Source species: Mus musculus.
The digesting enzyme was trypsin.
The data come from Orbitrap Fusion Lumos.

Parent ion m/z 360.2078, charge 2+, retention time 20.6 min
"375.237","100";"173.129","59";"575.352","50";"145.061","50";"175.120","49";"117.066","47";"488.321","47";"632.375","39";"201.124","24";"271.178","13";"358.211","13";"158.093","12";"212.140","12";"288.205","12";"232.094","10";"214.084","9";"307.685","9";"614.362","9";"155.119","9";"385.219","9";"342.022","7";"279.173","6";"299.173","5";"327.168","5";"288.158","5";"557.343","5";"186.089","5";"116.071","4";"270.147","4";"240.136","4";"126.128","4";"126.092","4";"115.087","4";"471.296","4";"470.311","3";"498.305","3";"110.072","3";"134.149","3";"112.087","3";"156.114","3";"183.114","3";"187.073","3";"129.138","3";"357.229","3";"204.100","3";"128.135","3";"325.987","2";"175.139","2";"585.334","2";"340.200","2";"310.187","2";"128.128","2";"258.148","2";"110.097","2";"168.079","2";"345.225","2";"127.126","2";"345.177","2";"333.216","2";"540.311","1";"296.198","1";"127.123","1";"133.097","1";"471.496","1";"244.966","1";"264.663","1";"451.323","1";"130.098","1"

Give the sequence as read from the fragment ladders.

The neutral mass is 718.401 Da for the 2+ precursor at m/z 360.2078.

y series from the C-terminal end, starting value H2O + H+ (19.018):
y1 175.120: +156.102 = R
y2 288.205: +113.085 = L/I
y3 375.237: +87.032 = S
y4 488.321: +113.084 = L/I
y5 575.352: +87.031 = S
y6 632.375: +57.023 = G
Spacing between the final y ion and MH+: 87.03 = S

b ladder as read from the N-terminus, with a proton (1.007) as the base:
b2 145.061: +144.054 = a gap that could be G + S
b3 232.094: +87.033 = S
b4 345.177: +113.083 = L/I
Spacing between the final b ion and MH+ minus water: 356.22 = residues left unassigned

Match = SGSLSIR, mass (calc.) = 718.397 Da. The mass differences alone cannot distinguish L from I.

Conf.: secure
Interpreted peaks:
y(1)	175.120
y(2)	288.205
y(3)	375.237
y(4)	488.321
y(5)	575.352
y(6)	632.375
b(2)	145.061
b(3)	232.094
b(4)	345.177
y(1)-17	158.093
y(2)-17	271.178
y(3)-18	357.229
y(3)-17	358.211
y(4)-18	470.311
y(4)-17	471.296
y(5)-18	557.343
y(5)-18^2	279.173
y(6)-18	614.362
y(6)-18^2	307.685
b(3)-18	214.084
b(4)-18	327.168
a(2)	117.066
a(3)	204.100
int. SL-28	173.129
int. SL-18	183.114
int. SL	201.124
int. SLS-18	270.147
int. SLS	288.158
immonium R-17	112.087